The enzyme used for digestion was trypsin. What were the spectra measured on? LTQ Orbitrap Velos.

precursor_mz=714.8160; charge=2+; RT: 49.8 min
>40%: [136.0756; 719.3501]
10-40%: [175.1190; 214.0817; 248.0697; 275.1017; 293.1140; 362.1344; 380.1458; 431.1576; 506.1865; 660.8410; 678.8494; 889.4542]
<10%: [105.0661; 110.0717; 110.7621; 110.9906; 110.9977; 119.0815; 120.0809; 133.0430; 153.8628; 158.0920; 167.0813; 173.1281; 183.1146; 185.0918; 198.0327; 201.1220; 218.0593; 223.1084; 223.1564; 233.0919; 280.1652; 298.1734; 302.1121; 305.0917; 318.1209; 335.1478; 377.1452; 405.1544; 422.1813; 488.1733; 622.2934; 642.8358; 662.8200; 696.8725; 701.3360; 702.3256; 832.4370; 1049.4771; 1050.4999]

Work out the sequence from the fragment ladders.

In neutral form, the 2+ precursor at m/z 714.8160 has a mass of 1427.617 Da.

The y ions, taken from the C-terminus, build up from water plus a proton (19.018):
y1 175.1190: +156.1012 = R
y2 335.1478: +160.0288 = C(+57.02)
y3 422.1813: +87.0335 = S
y5 622.2934: +200.1121 = a gap that may be L/I + S, or T + V (this step gives no order)
y6 719.3501: +97.0567 = P
y7 832.4370: +113.0869 = L/I
y8 889.4542: +57.0172 = G
y9 1049.4771: +160.0229 = C(+57.02)
Going from the last y ion to the whole peptide (MH+): 379.15 = a gap that this step does not resolve

From a start of one proton (1.007), the b ions read from the N-terminal end:
b2 293.1140: +292.1067 = a gap that may be E + Y (this step gives no order)
b3 380.1458: +87.0318 = S

Together the steps give {292.1067}SC[Carbamidomethyl]GLP{200.1121}SC[Carbamidomethyl]R, with each open stretch written as its mass. I and L are not distinguished.

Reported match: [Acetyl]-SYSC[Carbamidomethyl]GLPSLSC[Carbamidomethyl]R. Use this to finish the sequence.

292.1067: [Acetyl]-SY, 292.106 by calculation
200.1121: SL, 200.116 by calculation
Peptide mass: 1427.617 Da (calculated).

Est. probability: 99%
Peak annotations: {"175.1190": "y1", "335.1478": "y2", "422.1813": "y3", "622.2934": "y5", "719.3501": "y6", "832.4370": "y7", "889.4542": "y8", "1049.4771": "y9", "293.1140": "b2", "380.1458": "b3", "158.0920": "y1-NH3", "318.1209": "y2-NH3", "405.1544": "y3-NH3", "701.3360": "y6-H2O", "702.3256": "y6-NH3", "275.1017": "b2-H2O", "362.1344": "b3-H2O", "167.0813": "int(PS-H2O)", "173.1281": "int(SL-CO)", "183.1146": "int(SL-H2O)", "185.0918": "int(PS)", "201.1220": "int(SL)", "218.0593": "int(C[Carbamidomethyl]G)", "248.0697": "int(SC[Carbamidomethyl])", "280.1652": "int(LPS-H2O)", "298.1734": "int(LPS)", "305.0917": "int(SC[Carbamidomethyl]G)", "133.0430": "C(cam) immonium", "136.0756": "Y immonium"}